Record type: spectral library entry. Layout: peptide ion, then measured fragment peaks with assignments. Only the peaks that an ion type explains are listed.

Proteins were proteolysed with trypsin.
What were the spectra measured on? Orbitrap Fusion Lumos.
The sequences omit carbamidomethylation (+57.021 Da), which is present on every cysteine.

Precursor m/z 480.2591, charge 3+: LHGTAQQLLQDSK
101.070 30 Imm-Q
110.071 14 Imm-H
129.102 23 y(1)-18
147.112 9 y(1)
234.144 44 y(2)
251.150 25 b(2)
304.663 13 b(6)^2
349.171 28 y(3)
459.220 17 y(4)-18
460.205 20 y(4)-17
462.243 21 b(5)-18
477.229 38 y(4)
590.310 100 y(5)
608.313 35 b(6)
703.396 29 y(6)
736.375 24 b(7)
814.426 13 y(7)-17
P(correct): 99%

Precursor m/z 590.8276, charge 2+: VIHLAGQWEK
102.054 2 Imm-E
110.071 23 Imm-H
129.102 6 y(1)-18
130.086 6 y(1)-17
147.113 8 y(1)
159.091 7 Imm-W
185.164 15 a(2)
213.160 2 b(2)
223.155 12 int(IH-28)
251.150 21 int(IH)
257.124 3 int(AGQ)
258.146 4 y(2)-18
276.156 5 y(2)
316.127 2 int(WE)
332.207 4 b(3)-18
350.218 33 b(3)
364.235 2 int(IHL)
370.207 2 int(LAGQ)
443.203 2 int(AGQW)
462.231 10 y(3)
463.303 5 b(4)
534.340 4 b(5)
573.264 3 y(4)-17
647.314 11 y(5)
718.350 35 y(6)
831.434 42 y(7)
905.500 2 b(8)
968.492 100 y(8)
1081.578 7 y(9)
P(correct): 99%

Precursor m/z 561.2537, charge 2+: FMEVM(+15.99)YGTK
120.081 97 Imm-F
129.102 34 y(1)-18
130.086 16 y(1)-17
136.076 23 Imm-Y
147.113 22 y(1)
251.121 100 a(2)
279.116 15 b(2)
305.182 8 y(3)
408.160 6 b(3)
468.244 31 y(4)
551.281 19 y(5)-64
615.280 17 y(5)
650.350 16 y(6)-64
714.350 25 y(6)
779.392 57 y(7)-64
825.380 19 y(7)-18
843.388 82 y(7)
910.435 14 y(8)-64
974.428 24 y(8)
P(correct): 98%

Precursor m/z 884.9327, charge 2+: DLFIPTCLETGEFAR
120.081 33 Imm-F
133.043 1 Imm-C(cam)
171.112 3 int(PT-28)
175.118 5 y(1)
199.107 2 int(PT)
201.123 19 a(2)
229.118 31 b(2)
359.140 3 int(PTC)
376.187 24 b(3)
579.285 3 y(5)
680.334 8 y(6)
809.376 6 y(7)
922.460 5 y(8)
1082.485 10 y(9)
1183.531 6 y(10)
1262.563 7 y(11)-18
1280.590 100 y(11)
1393.683 3 y(12)
P(correct): 99%

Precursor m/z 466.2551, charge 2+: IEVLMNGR
102.055 4 Imm-E
158.092 3 y(1)-17
175.118 7 y(1)
185.165 4 int(VL-28)
213.159 3 int(VL)
215.116 5 y(2)-17
215.139 54 a(2)
239.114 3 y(4)^2
243.133 54 b(2)
329.157 5 y(3)-17
342.201 4 b(3)
346.184 9 y(3)
460.191 5 y(4)-17
477.223 33 y(4)
573.281 3 y(5)-17
590.308 59 y(5)
689.375 100 y(6)
818.417 45 y(7)
P(correct): 99%